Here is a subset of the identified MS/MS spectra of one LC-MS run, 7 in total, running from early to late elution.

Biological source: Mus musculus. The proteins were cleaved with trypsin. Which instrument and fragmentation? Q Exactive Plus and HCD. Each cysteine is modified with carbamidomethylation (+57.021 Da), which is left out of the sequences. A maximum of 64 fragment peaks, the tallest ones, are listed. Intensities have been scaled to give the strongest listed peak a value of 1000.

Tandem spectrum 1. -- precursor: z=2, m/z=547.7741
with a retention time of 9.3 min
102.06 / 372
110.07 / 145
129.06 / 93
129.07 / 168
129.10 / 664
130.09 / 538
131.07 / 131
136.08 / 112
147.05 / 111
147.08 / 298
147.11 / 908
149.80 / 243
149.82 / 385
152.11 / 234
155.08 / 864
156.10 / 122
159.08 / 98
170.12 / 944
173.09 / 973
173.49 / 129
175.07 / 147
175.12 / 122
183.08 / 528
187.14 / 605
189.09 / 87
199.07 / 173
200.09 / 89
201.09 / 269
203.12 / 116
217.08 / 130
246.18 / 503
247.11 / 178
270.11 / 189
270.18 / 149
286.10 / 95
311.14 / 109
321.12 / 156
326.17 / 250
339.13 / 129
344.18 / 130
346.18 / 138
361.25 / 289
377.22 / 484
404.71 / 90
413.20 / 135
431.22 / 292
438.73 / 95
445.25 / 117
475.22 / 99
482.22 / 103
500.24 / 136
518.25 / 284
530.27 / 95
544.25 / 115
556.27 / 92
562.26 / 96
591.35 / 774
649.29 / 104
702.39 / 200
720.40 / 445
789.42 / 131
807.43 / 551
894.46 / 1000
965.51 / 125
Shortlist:
1. EASSEK[hydroxyisobutyryl]MVK, 90%
Precursor error: +1.0 ppm
Share of listed intensity explained: 62%
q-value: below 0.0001
Fragment ions:
mz,ion
102.06,a1
129.10,y1-H2O
130.09,y1-NH3
147.08,int. SS-CO
147.11,y1
159.08,int. AS
173.09,a2
175.07,int. SS
183.08,b2-H2O
189.09,int. SE-CO
199.07,int. SE-H2O
201.09,b2
217.08,int. SE
246.18,y2
270.11,b3-H2O
326.17,int. EK[hydroxyisobutyryl]-H2O
344.18,int. EK[hydroxyisobutyryl]
346.18,int. K[hydroxyisobutyryl]M
377.22,y3
431.22,int. SEK[hydroxyisobutyryl]
438.73,y7-H2O(2+)
445.25,int. K[hydroxyisobutyryl]MV
518.25,int. SSEK[hydroxyisobutyryl]
562.26,int. SEK[hydroxyisobutyryl]M
591.35,y4
702.39,y5-H2O
720.40,y5
789.42,y6-H2O
807.43,y6
894.46,y7
965.51,y8

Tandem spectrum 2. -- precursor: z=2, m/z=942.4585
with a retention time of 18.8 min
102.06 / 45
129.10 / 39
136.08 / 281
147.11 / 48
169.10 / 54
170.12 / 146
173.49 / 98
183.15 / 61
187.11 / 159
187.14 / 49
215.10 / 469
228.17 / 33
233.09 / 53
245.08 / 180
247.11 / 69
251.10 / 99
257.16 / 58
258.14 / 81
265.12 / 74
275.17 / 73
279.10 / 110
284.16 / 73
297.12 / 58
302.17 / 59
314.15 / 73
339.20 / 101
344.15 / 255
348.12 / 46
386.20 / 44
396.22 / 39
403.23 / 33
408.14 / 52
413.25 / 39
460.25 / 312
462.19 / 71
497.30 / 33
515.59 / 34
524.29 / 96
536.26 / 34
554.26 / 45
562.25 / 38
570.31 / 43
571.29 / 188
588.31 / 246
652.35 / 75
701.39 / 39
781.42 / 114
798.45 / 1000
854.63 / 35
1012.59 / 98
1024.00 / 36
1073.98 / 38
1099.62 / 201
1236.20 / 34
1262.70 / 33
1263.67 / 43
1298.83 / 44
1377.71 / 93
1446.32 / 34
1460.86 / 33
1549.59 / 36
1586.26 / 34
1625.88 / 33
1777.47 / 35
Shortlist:
1. VDEYDYSK[hydroxyisobutyryl]PIQGQQK, 90%
Precursor error: +4.0 ppm
Share of listed intensity explained: 77%
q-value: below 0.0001
Source protein: Succinate dehydrogenase [ubiquinone] flavoprotein subunit, mitochondrial (Sdha, Q8K2B3)
Fragment ions:
mz,ion
102.06,Imm-E
129.10,y1-H2O
136.08,Imm-Y
147.11,y1
187.11,a2
215.10,b2
233.09,int. YS-H2O
245.08,int. DE
251.10,int. YS
257.16,y2-H2O
258.14,y2-NH3
275.17,y2
279.10,int. YD
284.16,int. SK[hydroxyisobutyryl]-H2O
302.17,int. SK[hydroxyisobutyryl]
314.15,int. QGQ
339.20,int. PIQ
344.15,b3
386.20,y3-NH3
396.22,int. PIQG
403.23,y3
408.14,int. DEY
460.25,y4
524.29,int. PIQGQ
571.29,y5-NH3
588.31,y5
652.35,int. PIQGQQ
701.39,y6
781.42,y7-NH3
798.45,y7
1012.59,y8
1099.62,y9
1262.70,y10
1377.71,y11

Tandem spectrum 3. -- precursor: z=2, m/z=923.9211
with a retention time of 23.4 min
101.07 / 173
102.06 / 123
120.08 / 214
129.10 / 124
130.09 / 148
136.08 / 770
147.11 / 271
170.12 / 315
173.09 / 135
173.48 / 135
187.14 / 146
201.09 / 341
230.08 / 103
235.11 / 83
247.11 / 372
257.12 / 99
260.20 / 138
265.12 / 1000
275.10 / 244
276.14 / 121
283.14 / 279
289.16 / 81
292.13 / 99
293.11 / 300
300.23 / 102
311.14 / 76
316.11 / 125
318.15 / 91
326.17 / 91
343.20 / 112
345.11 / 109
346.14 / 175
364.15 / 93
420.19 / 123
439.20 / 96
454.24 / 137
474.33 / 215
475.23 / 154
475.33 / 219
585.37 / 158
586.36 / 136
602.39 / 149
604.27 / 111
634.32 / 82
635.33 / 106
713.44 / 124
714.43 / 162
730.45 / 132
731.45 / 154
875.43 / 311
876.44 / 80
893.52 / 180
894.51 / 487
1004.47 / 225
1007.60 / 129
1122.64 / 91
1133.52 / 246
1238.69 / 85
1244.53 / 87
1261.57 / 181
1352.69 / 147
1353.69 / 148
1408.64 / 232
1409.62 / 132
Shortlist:
1. YFQFQEEGK[hydroxyisobutyryl]EGENR, 90%
Precursor error: +5.8 ppm
Share of listed intensity explained: 30%
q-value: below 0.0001
Source protein: Actin-related protein 2/3 complex subunit 2 (Arpc2, Q9CVB6)
Fragment ions:
mz,ion
101.07,Imm-Q
102.06,Imm-E
120.08,Imm-F
136.08,Imm-Y
283.14,a2
289.16,y2
311.14,b2
316.11,int. EEG
439.20,b3
475.23,y4
604.27,y5
875.43,y7
1004.47,y8
1133.52,y9
1244.53,y10-NH3
1261.57,y10
1408.64,y11

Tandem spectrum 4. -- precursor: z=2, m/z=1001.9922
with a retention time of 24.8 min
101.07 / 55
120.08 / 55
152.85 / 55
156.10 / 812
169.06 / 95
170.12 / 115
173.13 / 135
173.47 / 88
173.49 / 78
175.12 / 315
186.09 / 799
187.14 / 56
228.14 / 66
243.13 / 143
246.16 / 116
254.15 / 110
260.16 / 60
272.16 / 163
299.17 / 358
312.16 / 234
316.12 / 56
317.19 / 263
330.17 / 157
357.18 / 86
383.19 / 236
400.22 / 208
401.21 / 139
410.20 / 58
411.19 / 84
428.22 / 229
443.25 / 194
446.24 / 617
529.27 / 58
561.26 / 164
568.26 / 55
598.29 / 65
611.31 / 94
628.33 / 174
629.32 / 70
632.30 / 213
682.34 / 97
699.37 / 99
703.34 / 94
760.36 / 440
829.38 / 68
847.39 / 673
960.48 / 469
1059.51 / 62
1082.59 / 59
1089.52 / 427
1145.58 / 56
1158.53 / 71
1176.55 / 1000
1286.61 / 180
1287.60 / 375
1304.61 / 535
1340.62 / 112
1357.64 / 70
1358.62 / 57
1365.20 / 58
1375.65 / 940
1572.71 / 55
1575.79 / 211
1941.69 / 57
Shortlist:
1. ANLEK[Lactyl]AQSELSGAADEAAR, 90%
Precursor error: +4.8 ppm
Share of listed intensity explained: 81%
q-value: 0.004
Source protein: ATP synthase F(1) complex subunit delta, mitochondrial (Atp5f1d, Q9D3D9)
Fragment ions:
mz,ion
101.07,Imm-Q
169.06,b2-NH3
175.12,y1
186.09,b2
228.14,int. NL
243.13,int. LE
246.16,y2
272.16,int. K[Lactyl]A
299.17,b3
312.16,int. EK[Lactyl]-H2O
316.12,int. ADE
317.19,y3
330.17,int. EK[Lactyl]
357.18,int. NLE
383.19,int. EK[Lactyl]A-H2O
400.22,a4
401.21,int. EK[Lactyl]A
410.20,b4-H2O
411.19,b4-NH3
428.22,b4
443.25,int. LEK[Lactyl]
446.24,y4
561.26,y5
611.31,b5-NH3
628.33,b5
632.30,y6
682.34,b6-NH3
699.37,b6
703.34,y7
760.36,y8
829.38,y9-H2O
847.39,y9
960.48,y10
1089.52,y11
1176.55,y12
1286.61,y13-H2O
1287.60,y13-NH3
1304.61,y13
1357.64,y14-H2O
1358.62,y14-NH3
1375.65,y14

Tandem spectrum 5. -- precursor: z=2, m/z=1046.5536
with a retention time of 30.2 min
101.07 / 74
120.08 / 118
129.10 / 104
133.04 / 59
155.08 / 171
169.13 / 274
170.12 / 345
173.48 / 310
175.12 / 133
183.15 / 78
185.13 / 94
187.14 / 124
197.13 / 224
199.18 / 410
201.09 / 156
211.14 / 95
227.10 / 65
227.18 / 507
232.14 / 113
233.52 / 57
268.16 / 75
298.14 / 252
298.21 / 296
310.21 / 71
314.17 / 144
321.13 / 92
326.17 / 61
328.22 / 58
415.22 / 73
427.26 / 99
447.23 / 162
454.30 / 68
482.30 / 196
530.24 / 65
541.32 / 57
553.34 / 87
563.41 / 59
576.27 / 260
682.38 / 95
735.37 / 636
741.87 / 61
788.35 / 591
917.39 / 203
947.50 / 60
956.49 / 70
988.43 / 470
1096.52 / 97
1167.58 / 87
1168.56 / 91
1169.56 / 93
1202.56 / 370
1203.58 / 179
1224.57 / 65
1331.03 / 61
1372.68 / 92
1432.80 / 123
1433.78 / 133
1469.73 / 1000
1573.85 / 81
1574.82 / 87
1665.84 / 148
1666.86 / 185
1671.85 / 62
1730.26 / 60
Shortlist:
1. LLAEPVPGIK[hydroxyisobutyryl]AEPDESNAR, 90%
Precursor error: +3.7 ppm
Share of listed intensity explained: 67%
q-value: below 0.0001
Source protein: Ubiquitin-conjugating enzyme E2 N (Ube2n, P61089)
Fragment ions:
mz,ion
155.08,int. PG
169.13,int. PV-CO
175.12,y1
185.13,int. LA
197.13,int. PV
199.18,a2
201.09,int. AE
227.10,int. EP
227.18,b2
268.16,int. PGI
298.14,int. AEP
298.21,b3
314.17,int. LAE
326.17,int. EPV
328.22,int. IK[hydroxyisobutyryl]
415.22,int. K[hydroxyisobutyryl]AE
427.26,b4
447.23,y4
482.30,int. PGIK[hydroxyisobutyryl]
576.27,y5
682.38,int. PGIK[hydroxyisobutyryl]AE
735.37,y13(2+)
788.35,y7
917.39,y8
988.43,y9
1202.56,y10
1372.68,y12
1469.73,y13
1665.84,y15

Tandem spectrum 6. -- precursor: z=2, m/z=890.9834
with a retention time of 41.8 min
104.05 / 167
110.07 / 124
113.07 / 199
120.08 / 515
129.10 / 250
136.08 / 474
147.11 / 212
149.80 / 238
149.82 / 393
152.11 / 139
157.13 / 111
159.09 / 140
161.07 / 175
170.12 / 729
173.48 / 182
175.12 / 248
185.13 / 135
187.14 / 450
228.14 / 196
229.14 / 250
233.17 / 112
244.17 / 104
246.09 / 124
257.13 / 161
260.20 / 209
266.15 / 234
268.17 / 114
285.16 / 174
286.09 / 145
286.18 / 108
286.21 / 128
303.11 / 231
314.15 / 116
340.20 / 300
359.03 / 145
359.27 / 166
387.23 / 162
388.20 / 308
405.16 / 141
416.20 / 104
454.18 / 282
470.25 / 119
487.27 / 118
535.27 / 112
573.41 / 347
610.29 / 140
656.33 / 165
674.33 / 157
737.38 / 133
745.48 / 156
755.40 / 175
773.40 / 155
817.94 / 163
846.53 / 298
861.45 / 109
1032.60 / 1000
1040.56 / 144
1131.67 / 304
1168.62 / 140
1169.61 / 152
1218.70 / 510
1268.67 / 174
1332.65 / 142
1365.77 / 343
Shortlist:
1. GMGGLFSVGETTAK[hydroxyisobutyryl]VLK, 90%
Precursor error: +4.6 ppm
Share of listed intensity explained: 38%
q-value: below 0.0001
Source protein: Mitochondrial inner membrane m-AAA protease component AFG3L2 (Afg3l2, Q8JZQ2)
Fragment ions:
mz,ion
104.05,Imm-M
120.08,Imm-F
129.10,y1-H2O
147.11,y1
161.07,a2
228.14,int. GGL
246.09,b3
260.20,y2
303.11,b4
359.27,y3
387.23,int. TAK[hydroxyisobutyryl]
388.20,a5
416.20,b5
745.48,y6
846.53,y7
1032.60,y9
1131.67,y10
1218.70,y11
1365.77,y12

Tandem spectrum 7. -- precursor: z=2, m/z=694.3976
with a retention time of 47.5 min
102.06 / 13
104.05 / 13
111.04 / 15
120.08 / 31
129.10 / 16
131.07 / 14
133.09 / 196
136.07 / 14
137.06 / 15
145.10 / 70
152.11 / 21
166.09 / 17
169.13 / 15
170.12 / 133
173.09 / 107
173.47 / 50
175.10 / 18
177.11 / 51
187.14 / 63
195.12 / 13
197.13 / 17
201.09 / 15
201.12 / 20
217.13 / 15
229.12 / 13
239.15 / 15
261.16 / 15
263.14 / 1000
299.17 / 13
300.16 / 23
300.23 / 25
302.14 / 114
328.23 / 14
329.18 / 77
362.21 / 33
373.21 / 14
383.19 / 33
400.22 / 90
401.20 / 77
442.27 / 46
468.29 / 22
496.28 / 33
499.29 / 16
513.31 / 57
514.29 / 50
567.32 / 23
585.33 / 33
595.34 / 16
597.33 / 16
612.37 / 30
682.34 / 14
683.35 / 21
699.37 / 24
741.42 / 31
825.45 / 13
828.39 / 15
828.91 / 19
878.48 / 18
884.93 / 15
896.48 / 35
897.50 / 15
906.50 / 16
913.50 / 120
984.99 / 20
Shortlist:
1. TAEVLANK[hydroxyisobutyryl]IVPF, 90%
Precursor error: +3.4 ppm
Share of listed intensity explained: 70%
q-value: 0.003
Source protein: Cytoplasmic dynein 1 heavy chain 1 (Dync1h1, Q9JHU4)
Cleavage: one end was not made by the enzyme
Fragment ions:
mz,ion
102.06,Imm-E
120.08,Imm-F
145.10,a2
166.09,y1
169.13,int. VP-CO
173.09,b2
197.13,int. VP
201.09,int. AE
201.12,int. EV-CO
229.12,int. EV
263.14,y2
299.17,int. LAN
300.16,int. AEV
300.23,int. K[hydroxyisobutyryl]I-CO
302.14,b3
328.23,int. K[hydroxyisobutyryl]I
329.18,int. NK[hydroxyisobutyryl]
362.21,y3
373.21,a4
383.19,b4-H2O
400.22,int. ANK[hydroxyisobutyryl]
401.20,b4
442.27,int. NK[hydroxyisobutyryl]I
496.28,b5-H2O
513.31,int. LANK[hydroxyisobutyryl]
514.29,b5
567.32,b6-H2O
585.33,b6
682.34,b7-NH3
699.37,b7
896.48,b8-NH3
913.50,b8